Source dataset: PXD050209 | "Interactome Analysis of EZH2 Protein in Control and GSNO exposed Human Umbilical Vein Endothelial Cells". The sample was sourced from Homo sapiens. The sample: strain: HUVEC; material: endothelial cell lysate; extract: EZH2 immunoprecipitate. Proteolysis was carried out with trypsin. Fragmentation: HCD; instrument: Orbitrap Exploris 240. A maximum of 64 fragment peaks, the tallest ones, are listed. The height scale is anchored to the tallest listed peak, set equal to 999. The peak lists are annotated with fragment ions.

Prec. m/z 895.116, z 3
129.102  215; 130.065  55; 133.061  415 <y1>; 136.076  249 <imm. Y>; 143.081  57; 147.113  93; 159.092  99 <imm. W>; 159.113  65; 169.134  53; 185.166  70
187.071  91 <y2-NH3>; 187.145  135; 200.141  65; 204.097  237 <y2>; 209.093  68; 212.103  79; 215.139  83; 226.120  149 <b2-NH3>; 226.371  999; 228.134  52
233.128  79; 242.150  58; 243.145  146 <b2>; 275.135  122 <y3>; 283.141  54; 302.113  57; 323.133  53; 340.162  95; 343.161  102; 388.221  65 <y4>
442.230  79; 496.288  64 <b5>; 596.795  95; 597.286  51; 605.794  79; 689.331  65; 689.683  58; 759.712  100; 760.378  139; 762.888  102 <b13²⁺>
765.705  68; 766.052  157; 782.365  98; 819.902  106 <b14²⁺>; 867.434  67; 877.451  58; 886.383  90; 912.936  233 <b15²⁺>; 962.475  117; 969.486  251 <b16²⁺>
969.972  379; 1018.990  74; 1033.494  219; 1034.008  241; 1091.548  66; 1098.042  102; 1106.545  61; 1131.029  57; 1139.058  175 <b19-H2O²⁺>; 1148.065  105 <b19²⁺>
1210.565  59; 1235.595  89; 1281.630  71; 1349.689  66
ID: NKPGVYTKVC(cam)N(deam)YVNWIQQTIAAN as its M+1 isotope, probability 0.50; NKPGVYTKVC(cam)N(deam)YVNWIQ(deam)QTIAAN, probability 0.30; NKPGVYTKVC(cam)NYVN(deam)WIQ(deam)QTIAAN, probability 0.05